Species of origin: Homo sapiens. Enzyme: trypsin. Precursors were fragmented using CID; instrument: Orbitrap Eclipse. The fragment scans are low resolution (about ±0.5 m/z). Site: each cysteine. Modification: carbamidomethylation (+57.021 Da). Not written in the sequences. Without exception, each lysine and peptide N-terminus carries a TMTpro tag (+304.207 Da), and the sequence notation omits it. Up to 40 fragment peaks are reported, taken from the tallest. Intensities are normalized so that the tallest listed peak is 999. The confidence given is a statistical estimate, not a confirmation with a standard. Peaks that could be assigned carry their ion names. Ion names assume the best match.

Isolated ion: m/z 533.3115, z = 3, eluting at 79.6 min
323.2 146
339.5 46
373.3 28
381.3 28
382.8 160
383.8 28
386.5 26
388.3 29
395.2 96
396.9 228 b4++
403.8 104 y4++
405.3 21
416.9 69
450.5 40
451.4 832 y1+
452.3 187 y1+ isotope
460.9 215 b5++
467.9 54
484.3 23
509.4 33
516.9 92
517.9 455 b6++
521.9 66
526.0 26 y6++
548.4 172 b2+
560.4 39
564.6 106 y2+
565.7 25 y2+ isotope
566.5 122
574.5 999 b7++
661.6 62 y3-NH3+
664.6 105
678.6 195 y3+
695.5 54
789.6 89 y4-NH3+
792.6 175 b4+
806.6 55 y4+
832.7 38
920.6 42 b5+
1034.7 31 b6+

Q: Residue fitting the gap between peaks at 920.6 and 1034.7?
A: Taking the difference yields 114.1, in agreement with asparagine (N), residue mass 114.0.

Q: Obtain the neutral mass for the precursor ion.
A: The calculation (m/z − 1.00728) × 3 returns 1596.913 Da.

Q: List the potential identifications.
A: ENPFQNLK [almost certain]